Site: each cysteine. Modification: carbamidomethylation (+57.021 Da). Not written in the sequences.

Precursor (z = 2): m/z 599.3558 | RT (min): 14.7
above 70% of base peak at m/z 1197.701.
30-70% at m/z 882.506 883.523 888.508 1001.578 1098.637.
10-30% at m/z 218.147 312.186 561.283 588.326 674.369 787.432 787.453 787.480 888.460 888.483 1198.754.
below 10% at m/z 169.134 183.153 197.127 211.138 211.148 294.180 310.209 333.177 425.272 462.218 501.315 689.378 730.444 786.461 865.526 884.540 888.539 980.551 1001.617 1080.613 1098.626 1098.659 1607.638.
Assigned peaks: {"y2 +AK": 218.147, "y3 +D": 333.177, "y6 +DIL": 674.369, "y7 +I": 787.453, "y8 +T": 888.508, "b2 +LP": 211.148, "b3 +V": 310.209, "b8": 865.526, "b9 +D": 980.551, "prec": 1197.701}
Peptide candidates:
- LPVTIDILDAK (confidence 99%)
Modified residues: none; Chemical formula: C55H96N12O17; Share of listed intensity explained: 37%; Cleavages seen: 6 of 10; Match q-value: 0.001; Protein match: Uncharacterized protein (ACS77_02090, A0A0L1MLX6); Organism: Pseudomonas syringae; Residues whose order the peaks leave open: L1-P2, D6-L8, A10-K11

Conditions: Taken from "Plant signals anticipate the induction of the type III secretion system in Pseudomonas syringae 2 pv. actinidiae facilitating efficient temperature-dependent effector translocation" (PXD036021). Sample species: Pseudomonas syringae. Sample details: material: culture supernatant (secretome); medium: hrp-inducing minimal medium (HIM). Digested with trypsin. Spectra were acquired on TripleTOF 5600.